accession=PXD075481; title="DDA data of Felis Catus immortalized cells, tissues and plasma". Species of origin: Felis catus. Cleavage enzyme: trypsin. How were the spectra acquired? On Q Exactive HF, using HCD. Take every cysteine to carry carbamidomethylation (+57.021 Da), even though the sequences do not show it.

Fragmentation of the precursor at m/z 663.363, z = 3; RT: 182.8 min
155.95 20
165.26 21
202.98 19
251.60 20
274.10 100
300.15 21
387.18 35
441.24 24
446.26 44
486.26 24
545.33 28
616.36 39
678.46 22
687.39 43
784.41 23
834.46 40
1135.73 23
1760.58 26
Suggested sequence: SGELVVQALEQFAAVVEAK (prob. 0.99)
Mods: none
Theoretical neutral mass: 1987.0626 Da
Source protein: Very long-chain specific acyl-CoA dehydrogenase, mitochondrial (ACADVL, A0ABI7XNW4)
Position in protein: 560-578
Residues the ladder does not order: S1-E3, V6-A8, L9-Q11, V16-K19
Fragment ions: 274.10 = b3+, 300.15 = internal GEL, 387.18 = b4+, 446.26 = y4+, 486.26 = b5+, 545.33 = y5+, 616.36 = y6+, 687.39 = y7+, 784.41 = b8+, 834.46 = y8+